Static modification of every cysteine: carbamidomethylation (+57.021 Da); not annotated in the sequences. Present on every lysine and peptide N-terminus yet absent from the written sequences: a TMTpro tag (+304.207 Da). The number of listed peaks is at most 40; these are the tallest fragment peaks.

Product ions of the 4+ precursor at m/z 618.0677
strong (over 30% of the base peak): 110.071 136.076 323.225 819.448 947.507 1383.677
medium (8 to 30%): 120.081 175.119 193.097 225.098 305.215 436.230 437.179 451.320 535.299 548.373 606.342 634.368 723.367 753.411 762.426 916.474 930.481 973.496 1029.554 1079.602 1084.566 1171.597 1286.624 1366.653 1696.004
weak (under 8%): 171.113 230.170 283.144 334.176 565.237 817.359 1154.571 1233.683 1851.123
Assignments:
175.12: y1 +R
436.23: y3 +FN
535.30: y4 +V
634.37: y5 +V
762.43: y6 +Q
819.45: y7 +G
947.51: y8 +Q
1084.57: y9 +H
1171.60: y10 +S
1286.62: y11 +D
1383.68: y12 +P
930.48: y8-NH3
1154.57: y10-NH3
1366.65: y12-NH3
225.10: internal SH
334.18: internal FSV
437.18: internal PDSH
565.24: internal PDSHQ
110.07: Imm-H
120.08: Imm-F
136.08: Imm-Y
305.22: cleaved tag
Ranking:
- LGYFSVDPDSHQGQVVFNR, probability 0.99
Chemical formula: C105[13C]7H166N28[15N]2O33 | Monoisotopic mass: 2468.2409 Da | Precursor error: +0.3 ppm | Explained intensity: 70% | Bond coverage: 11 of 18 | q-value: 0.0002

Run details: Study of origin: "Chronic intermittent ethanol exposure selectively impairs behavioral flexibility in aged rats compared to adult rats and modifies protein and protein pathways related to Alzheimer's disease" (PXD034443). The sample was taken from Rattus norvegicus. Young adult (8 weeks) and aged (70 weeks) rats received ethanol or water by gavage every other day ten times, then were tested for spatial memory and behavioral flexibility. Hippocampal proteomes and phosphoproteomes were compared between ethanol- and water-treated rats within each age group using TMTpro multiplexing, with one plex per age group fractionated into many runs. Proteolysis: trypsin. The instrument used was Q Exactive HF.